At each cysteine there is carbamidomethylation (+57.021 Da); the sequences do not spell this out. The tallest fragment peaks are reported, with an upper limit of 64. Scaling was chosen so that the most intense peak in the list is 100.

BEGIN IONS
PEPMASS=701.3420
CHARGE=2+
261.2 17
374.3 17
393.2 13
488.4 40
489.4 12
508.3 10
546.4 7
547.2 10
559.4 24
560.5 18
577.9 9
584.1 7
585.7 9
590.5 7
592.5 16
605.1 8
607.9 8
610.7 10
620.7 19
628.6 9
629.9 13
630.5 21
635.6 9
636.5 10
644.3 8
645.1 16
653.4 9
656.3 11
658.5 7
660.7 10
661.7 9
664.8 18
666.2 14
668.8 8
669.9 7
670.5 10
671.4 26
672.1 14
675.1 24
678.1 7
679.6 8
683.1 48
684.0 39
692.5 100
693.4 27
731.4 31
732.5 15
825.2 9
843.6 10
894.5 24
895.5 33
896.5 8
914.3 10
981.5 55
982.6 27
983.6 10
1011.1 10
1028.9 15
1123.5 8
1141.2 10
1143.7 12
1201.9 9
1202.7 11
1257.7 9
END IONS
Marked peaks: 261.2 -> y2; 374.3 -> y3; 488.4 -> y4; 559.4 -> y5; 630.5 -> y6; 731.4 -> y7; 894.5 -> y8; 981.5 -> y9; 1201.9 -> y11; 666.2 -> y12++; 508.3 -> b5; 671.4 -> b6; 843.6 -> b8; 914.3 -> b9; 653.4 -> b6-H2O; 1123.5 -> b11-H2O; 393.2 -> a4; 692.5 -> precursor-H2O++; 489.4 -> y4 13C; 732.5 -> y7 13C; 982.6 -> y9 13C
Call: AEGYSYTAANINK, probability 99%
Mods: none | Monoisotopic mass: 1400.6572 Da | Precursor mass error: +8.7 ppm | Backbone bonds with an ion: 10 of 12 | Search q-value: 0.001 | From protein: Cytochrome c domain-containing protein (M408DRAFT_100031, A0A0C2WUY8) | Neutral mass: 1400.669 Da

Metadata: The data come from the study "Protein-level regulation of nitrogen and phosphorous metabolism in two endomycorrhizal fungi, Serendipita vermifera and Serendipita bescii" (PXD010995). The biological material was derived from Serendipita vermifera MAFF 305830. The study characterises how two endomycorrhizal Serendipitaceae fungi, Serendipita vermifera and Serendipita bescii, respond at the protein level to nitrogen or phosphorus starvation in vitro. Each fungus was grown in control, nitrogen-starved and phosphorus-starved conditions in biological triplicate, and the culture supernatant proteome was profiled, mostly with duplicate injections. The sample: method: 2D LC-MS/MS, LTQ Orbitrap. Enzyme used for proteolysis: trypsin. Fragment m/z values are accurate only to about 0.5.